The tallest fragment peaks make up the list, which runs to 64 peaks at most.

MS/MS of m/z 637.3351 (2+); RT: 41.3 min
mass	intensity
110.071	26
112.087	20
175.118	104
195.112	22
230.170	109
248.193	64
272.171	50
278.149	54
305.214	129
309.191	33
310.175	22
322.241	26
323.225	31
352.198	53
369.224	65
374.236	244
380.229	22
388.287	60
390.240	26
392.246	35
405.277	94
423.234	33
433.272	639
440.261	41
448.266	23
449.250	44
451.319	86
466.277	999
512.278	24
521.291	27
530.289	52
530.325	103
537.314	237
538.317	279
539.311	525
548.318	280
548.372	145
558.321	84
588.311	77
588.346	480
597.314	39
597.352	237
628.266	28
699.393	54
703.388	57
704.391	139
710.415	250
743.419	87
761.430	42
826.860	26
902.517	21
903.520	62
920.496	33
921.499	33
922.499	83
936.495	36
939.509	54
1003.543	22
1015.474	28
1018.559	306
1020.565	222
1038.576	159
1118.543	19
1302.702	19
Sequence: (tmtpro)-QPPT(ph)PPPR
Certainty: 0.99
Lower-ranked matches: n/a
Modified residues: a TMTpro tag on the N-terminus and phosphorylation on T4
Molecular formula: C48[13C]7H90N13[15N]2O17P
Error: +0.3 ppm
Intensity explained: 42%
Bonds covered: 6 of 7
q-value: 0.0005
Precursor neutral mass: 1272.656 Da
Residues the ladder does not order: P3-T4
Peaks accounted for:
175.118,y1+
272.171,y2+
369.224,y3+
466.277,y4+
433.272,b1+
530.325,b2+
352.198,y3-NH3+
448.266,y4-H2O+
449.250,y4-NH3+
743.419,y7-H3PO4+
710.415,b4-H3PO4+
405.277,a1+
588.346,precursor-H3PO4++
112.087,R-NH3 immonium
305.214,cleaved tag

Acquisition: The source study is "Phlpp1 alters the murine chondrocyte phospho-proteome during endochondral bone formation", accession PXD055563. Sample: Mus musculus. Conditions of this sample: material: chondrocytes; extract: phosphopeptide enriched (Fe-NTA); fraction: 11. Digestion was done with trypsin. What were the spectra measured on? Orbitrap Fusion Lumos.